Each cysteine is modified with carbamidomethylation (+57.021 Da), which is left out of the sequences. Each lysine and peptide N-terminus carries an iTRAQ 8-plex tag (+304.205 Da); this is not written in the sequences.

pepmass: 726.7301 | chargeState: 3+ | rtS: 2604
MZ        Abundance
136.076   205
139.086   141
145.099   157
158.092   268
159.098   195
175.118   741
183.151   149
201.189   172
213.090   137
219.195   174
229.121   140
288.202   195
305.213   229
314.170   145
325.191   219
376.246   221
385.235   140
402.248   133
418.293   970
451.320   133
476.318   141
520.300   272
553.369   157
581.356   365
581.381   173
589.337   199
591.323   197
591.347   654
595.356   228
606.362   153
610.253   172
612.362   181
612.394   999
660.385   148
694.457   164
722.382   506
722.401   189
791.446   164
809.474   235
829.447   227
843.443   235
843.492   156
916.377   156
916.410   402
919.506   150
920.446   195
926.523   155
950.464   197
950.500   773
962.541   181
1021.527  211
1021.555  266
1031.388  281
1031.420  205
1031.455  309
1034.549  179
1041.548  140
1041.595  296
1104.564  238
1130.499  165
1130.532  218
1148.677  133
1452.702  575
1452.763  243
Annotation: 175.118 = y1 +R, 288.202 = y2 +L, 402.248 = y3 +N, 612.394 = y5 +PI, 418.293 = b1 +L, 581.356 = b2 +Y, 694.457 = b3 +I, 809.474 = b4 +D, 158.092 = y1-17, 595.356 = y5-17, 791.446 = b4-18, 1021.555 = b6-18, 553.369 = a2, 136.076 = Imm-Y, 305.213 = intact tag
Matches: {"LYIDETVNSNIPINLR": "confident"}
Formula: C90[13C]7H160N25[15N]O30 | Monoisotopic mass: 2177.1999 Da | Share of listed intensity explained: 32% | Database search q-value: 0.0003 | Protein match: Fibrinogen beta chain (FGB, A0ABI7Z0Z5) | Residues: 221-236 | Stretches of unproven order: E5-I11, P12-I13

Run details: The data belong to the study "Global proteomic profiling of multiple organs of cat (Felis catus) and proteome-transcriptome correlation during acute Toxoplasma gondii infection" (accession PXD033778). Sample: Felis catus. Sample conditions: time: 7 days post-infection. Cleaved with trypsin. Mass spectrometer: TripleTOF 5600.